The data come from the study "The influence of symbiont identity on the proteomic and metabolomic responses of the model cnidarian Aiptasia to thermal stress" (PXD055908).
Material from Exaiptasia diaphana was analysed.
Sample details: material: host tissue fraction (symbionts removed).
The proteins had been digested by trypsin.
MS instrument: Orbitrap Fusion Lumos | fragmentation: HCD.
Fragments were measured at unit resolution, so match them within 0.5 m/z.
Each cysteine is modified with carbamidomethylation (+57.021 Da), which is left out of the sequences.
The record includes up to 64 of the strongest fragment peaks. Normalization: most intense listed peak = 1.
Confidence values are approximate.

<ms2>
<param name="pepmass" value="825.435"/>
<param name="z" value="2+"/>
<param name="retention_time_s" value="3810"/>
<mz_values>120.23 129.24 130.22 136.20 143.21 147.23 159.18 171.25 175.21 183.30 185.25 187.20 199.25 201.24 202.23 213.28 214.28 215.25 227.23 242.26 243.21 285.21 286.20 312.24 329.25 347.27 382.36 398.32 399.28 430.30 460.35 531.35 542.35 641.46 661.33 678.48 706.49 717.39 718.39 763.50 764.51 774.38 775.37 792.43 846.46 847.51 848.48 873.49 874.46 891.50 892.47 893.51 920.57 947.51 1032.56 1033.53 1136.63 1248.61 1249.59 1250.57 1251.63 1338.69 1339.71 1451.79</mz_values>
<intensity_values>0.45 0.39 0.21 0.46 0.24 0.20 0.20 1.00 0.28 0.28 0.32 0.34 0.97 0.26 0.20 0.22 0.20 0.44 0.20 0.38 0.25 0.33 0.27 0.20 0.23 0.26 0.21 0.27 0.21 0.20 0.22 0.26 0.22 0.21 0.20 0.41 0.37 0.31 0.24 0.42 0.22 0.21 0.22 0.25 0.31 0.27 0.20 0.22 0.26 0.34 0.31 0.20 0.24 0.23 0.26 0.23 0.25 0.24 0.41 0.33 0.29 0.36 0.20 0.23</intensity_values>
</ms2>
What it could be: {"VVLSDSEEIFALAEK": 0.99}
Mods: none | Elemental formula: C74H120N16O26 | Calculated monoisotopic mass: 1648.8560 Da | Share of listed intensity explained: 33% | Cleavages seen: 9 of 14 | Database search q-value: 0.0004 | Protein match: Dystrophin (A0A913YBN7) | Protein positions: 1431-1445 | Order not fixed by the main ion series: S4-D5, S6-E7, E8-I9, A13-E14
Assignments:
120.23: Imm-F
129.24: y1-H2O
147.23: y1
171.25: a2
199.25: b2
312.24: b3
329.25: y3-H2O
347.27: y3
460.35: y4
531.35: y5
678.48: y6
920.57: y8
1032.56: y9-NH3
1136.63: y10
1338.69: y12
1339.71: y12 M+1
1451.79: y13